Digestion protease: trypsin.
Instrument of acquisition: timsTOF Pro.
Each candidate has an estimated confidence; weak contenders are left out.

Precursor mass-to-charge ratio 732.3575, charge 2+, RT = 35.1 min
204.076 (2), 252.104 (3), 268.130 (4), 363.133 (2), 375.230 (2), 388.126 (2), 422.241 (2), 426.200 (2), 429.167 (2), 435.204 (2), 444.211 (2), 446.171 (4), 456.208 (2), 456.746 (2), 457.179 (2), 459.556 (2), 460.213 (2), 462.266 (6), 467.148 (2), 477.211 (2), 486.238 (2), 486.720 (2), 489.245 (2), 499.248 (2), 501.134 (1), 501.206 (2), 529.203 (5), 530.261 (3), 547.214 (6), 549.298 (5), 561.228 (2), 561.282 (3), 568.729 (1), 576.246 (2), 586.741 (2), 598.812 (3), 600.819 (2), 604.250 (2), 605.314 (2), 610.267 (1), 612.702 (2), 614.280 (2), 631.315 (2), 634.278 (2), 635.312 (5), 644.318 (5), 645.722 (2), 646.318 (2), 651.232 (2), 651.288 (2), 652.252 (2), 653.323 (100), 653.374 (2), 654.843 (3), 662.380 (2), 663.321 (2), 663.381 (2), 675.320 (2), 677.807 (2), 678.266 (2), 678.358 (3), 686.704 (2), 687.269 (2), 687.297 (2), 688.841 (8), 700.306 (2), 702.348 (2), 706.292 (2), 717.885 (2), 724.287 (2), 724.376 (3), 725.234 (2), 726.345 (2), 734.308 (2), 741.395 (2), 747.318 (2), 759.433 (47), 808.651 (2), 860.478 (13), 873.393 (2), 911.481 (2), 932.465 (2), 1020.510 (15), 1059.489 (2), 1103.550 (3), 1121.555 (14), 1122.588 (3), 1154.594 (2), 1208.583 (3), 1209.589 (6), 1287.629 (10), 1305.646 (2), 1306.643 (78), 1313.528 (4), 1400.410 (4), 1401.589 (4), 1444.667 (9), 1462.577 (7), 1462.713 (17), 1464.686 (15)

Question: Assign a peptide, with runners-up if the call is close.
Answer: SAPSTC(+57.02)TPISSSLR (firm, 99%)

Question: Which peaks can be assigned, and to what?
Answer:
| m/z | ion |
|---|---|
| 363.133 | int. TC(+57.02)T |
| 375.230 | y3 |
| 426.200 | b5-H2O |
| 444.211 | b5 |
| 446.171 | int. PSTC(+57.02) |
| 462.266 | y4 |
| 547.214 | int. PSTC(+57.02)T |
| 549.298 | y5 |
| 561.282 | y10 2+ |
| 644.318 | y12-H2O 2+ |
| 653.323 | y12 2+ |
| 662.380 | y6 |
| 687.269 | b7-H2O |
| 688.841 | y13 2+ |
| 759.433 | y7 |
| 860.478 | y8 |
| 1020.510 | y9 |
| 1103.550 | y10-H2O |
| 1121.555 | y10 |
| 1208.583 | y11 |
| 1287.629 | y12-H2O |
| 1305.646 | y12 |

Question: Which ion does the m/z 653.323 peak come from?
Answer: m/z 653.323, ion y12 2+, the last 12 residues (PSTCTPISSSLR), charge 2+.

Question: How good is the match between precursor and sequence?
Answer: Using the theoretical m/z of 732.3616, one obtains an error of -5.6 ppm.